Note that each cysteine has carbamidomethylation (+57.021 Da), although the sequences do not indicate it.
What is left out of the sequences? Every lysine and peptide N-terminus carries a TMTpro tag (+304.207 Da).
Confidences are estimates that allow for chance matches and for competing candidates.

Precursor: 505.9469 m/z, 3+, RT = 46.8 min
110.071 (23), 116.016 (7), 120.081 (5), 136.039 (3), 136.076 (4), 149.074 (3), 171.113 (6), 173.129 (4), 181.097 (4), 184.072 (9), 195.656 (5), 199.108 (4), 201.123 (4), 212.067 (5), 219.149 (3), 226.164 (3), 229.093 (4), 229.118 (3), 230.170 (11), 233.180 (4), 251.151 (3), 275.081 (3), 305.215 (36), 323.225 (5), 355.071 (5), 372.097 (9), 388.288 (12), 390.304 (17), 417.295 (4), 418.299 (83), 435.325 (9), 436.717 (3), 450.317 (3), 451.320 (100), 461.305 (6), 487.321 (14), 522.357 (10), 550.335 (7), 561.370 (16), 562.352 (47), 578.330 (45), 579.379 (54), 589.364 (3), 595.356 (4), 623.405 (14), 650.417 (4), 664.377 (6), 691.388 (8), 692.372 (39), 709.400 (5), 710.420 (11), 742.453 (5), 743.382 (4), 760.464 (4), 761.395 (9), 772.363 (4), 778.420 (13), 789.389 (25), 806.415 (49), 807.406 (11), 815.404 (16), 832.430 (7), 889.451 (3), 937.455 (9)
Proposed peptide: LCNNMQK
Assignment confidence: 0.98
Alternatives: n/a
PTMs: only the fixed ones
Formula: C51[13C]14H112N14[15N]4O18S2
Calculated mass: 1514.8194 Da
Precursor error: -0.4 ppm
Matched intensity: 66%
Cleavages seen: 6 of 6
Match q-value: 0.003
Organism: Rattus norvegicus
Observed mass: 1514.819 Da
Order not shown by the fragments: none
Matched peaks: {"451.320": "y1", "226.164": "y1(2+)", "579.379": "y2", "710.420": "y3", "418.299": "b1", "578.330": "b2", "692.372": "b3", "806.415": "b4", "937.455": "b5", "561.370": "y2-H2O", "562.352": "y2-NH3", "789.389": "b4-NH3", "390.304": "a1", "550.335": "a2", "664.377": "a3", "778.420": "a4", "229.093": "NN internal", "275.081": "CN internal", "305.215": "tag ion"}

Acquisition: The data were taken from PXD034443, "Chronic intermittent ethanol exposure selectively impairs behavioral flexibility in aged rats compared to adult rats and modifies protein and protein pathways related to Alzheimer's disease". The biological material was derived from Rattus norvegicus. Sample details: material: hippocampus; time: young adult (8 weeks old at start); tmt mix: ethanol gavage and water gavage rats; fraction: 12. enzyme=trypsin. Run on Q Exactive HF.